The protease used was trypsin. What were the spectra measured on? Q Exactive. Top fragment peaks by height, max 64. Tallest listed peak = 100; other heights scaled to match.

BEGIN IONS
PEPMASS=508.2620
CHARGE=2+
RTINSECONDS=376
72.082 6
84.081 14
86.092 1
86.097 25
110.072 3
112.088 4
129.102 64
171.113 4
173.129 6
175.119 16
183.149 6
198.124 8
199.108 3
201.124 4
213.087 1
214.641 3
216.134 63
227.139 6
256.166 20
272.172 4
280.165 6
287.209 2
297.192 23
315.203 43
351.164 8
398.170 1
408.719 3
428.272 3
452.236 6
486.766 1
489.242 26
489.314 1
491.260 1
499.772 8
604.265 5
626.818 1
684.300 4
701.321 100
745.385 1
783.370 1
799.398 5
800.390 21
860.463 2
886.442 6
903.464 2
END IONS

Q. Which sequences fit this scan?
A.
1. SKVPDANER	99%

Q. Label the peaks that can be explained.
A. 72.08 is immonium V, 84.08 is immonium K-17, 112.09 is immonium R-17, 175.12 is y1, 198.12 is b2-18, 199.11 is b2-17, 213.09 is int. PD, 216.13 is b2, 287.21 is a3, 297.19 is b3-18, 315.20 is b3, 351.16 is y6^2, 398.17 is int. PDAN, 489.24 is y4, 604.27 is y5, 684.30 is y6-17, 701.32 is y6, 783.37 is y7-17, 800.39 is y7

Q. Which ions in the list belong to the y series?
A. y1, y4, y5, y6 and y7.

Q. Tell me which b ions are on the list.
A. b2 and b3.

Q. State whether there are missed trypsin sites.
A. missed=1; after K2.

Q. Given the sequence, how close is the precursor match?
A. The calculated m/z comes out at 508.2620, for an error of 0.0 ppm.